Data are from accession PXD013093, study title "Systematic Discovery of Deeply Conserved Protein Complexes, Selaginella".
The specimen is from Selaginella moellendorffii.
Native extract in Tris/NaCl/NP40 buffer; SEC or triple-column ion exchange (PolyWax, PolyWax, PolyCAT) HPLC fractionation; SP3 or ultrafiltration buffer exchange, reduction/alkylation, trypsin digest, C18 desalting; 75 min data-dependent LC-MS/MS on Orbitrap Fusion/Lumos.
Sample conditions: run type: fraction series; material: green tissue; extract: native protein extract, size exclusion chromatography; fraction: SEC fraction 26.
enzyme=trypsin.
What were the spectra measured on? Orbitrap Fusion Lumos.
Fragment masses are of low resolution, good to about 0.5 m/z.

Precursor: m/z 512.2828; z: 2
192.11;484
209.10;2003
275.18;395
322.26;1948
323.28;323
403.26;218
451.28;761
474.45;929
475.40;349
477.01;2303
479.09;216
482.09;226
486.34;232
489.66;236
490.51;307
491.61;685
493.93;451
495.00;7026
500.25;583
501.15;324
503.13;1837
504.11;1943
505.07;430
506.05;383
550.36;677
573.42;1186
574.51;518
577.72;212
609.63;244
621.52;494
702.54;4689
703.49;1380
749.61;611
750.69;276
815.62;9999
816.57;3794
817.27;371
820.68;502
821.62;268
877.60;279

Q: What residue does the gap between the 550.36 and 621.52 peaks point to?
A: The interval measures 71.16 and matches alanine (A), residue mass 71.04.

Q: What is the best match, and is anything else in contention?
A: AHLEVAQAGK
Confidence: almost certain, 99%

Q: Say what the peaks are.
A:
mz,ion
209.10,b_2
275.18,y_3
322.26,b_3
403.26,y_4
451.28,b_4
474.45,y_5
475.40,y_5 iso1
477.01,y_9²⁺
503.13,parent-H2O²⁺
550.36,b_5
573.42,y_6
574.51,y_6 iso1
621.52,b_6
702.54,y_7
703.49,y_7 iso1
749.61,b_7
750.69,b_7 iso1
815.62,y_8
816.57,y_8 iso1
820.68,b_8
821.62,b_8 iso1
877.60,b_9

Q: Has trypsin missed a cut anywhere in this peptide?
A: There are none.

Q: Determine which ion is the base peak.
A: mz=815.62; ion=y_8; description=the last 8 residues (LEVAQAGK), charge 1+

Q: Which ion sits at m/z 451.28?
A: m/z: 451.28 | Ion: b_4 | Description: the first 4 residues (AHLE), charge 1+

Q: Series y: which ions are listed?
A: y3, y4, y5, y6, y7, y8 and y9.